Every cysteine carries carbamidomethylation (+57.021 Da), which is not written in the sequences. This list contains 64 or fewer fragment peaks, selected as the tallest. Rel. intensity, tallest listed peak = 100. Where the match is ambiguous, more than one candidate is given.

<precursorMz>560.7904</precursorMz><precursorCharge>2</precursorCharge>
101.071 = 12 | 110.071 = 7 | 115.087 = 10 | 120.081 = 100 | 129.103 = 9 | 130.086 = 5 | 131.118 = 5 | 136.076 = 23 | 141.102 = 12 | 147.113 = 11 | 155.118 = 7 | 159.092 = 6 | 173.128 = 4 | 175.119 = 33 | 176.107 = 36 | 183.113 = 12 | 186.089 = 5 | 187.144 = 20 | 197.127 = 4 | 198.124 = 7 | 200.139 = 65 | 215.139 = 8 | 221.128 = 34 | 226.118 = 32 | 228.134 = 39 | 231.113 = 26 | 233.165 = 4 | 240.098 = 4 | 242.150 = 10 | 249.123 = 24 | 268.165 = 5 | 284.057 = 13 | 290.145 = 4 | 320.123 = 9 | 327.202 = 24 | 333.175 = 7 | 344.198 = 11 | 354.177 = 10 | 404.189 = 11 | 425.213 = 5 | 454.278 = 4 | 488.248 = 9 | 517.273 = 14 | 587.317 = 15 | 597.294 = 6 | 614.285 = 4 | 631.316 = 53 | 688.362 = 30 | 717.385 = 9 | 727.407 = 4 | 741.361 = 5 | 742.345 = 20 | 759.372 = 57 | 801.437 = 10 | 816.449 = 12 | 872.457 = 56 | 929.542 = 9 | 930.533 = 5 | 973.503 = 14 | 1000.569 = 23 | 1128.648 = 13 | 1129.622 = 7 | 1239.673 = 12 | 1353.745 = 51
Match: FTLQNLNDR - almost certain, 99%
Modifications: none
Elemental formula: C48H77N15O16
Calculated monoisotopic mass: 1119.5673 Da
Error: -0.9 ppm
Intensity explained: 57%
Bond coverage: 8 of 8
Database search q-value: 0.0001
Source protein: Si:dkeyp-113d7.4 protein (krt1-19e, Q1JQ08)
Taxon: Danio rerio
Precursor neutral mass: 1119.566 Da
Order not fixed by the main ion series: none
Peaks accounted for:
* 120.081 = imm(F)
* 200.139 = int NL-CO
* 759.372 = y(6)
* 872.457 = y(7)
* 631.316 = y(5)
* 228.134 = int NL
* 221.128 = a(2)
* 175.119 = y(1)
* 231.113 = b(2)-H2O
* 249.123 = b(2)
* 742.345 = y(6)-NH3
* 187.144 = int TL-CO
* 517.273 = y(4)
* 973.503 = y(8)
* 101.071 = imm(Q)
* 344.198 = b(3)-H2O
* 404.189 = y(3)
* 242.150 = int LQ
* 717.385 = b(6)
* 215.139 = int TL
* 741.361 = y(6)-H2O
* 290.145 = y(2)
* 197.127 = int TL-H2O
* 614.285 = y(5)-NH3

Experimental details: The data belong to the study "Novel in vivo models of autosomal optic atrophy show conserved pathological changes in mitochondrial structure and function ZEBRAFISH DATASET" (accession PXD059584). Origin (species): Danio rerio. The study tests how loss of Opa1, the gene behind autosomal optic atrophy, affects mitochondrial proteins in vivo, using zebrafish opa1 crispant larvae. Heads of opa1 crispant and buffer-injected control larvae at about 123 hours post fertilisation were compared by label-free proteomics. The sample: material: larval heads. Proteins were cut into peptides with trypsin. Acquired on Q Exactive. The software merged each recognised isotope cluster into one peak at charge 1.